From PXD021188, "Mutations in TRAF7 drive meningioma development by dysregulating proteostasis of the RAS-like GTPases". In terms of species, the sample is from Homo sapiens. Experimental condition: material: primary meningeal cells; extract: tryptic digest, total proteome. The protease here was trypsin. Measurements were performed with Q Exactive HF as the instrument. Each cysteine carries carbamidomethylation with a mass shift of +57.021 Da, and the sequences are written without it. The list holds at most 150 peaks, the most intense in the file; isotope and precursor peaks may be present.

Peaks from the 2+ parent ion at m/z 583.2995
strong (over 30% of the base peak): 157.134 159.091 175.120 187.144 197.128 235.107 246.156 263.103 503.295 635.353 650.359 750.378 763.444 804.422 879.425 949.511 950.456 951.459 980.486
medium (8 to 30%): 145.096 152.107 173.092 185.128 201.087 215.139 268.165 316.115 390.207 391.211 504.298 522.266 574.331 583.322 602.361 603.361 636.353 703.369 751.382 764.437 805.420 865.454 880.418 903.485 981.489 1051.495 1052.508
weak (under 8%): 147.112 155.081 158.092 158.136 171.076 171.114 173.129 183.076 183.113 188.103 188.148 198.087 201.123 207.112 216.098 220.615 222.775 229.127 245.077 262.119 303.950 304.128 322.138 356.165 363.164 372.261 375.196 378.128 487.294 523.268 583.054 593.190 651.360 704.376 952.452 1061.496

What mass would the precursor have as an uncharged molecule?
The neutral mass is 1164.584 Da, from (m/z − 1.00728) × 2.

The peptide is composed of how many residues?
It has 10 residues.

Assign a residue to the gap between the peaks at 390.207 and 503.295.
The gap comes to 113.088. The residue that fits is leucine or isoleucine (L/I), residue mass 113.084.

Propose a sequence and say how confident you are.
DFVTEALQSR, probability 98%

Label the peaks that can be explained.
175.12 y1, 390.21 y3, 503.30 y4, 574.33 y5, 703.37 y6, 804.42 y7, 903.49 y8, 263.10 b2, 158.09 y1-NH3, 235.11 a2, 391.21 y3+i, 504.30 y4+i, 704.38 y6+i, 805.42 y7+i
Probably co-isolated: LTAEDLFEAR, charge 2, m/z 582.80; its peaks: 215.14 b2, 246.16 y2, 375.20 y3, 522.27 y4, 635.35 y5, 750.38 y6, 879.43 y7, 950.46 y8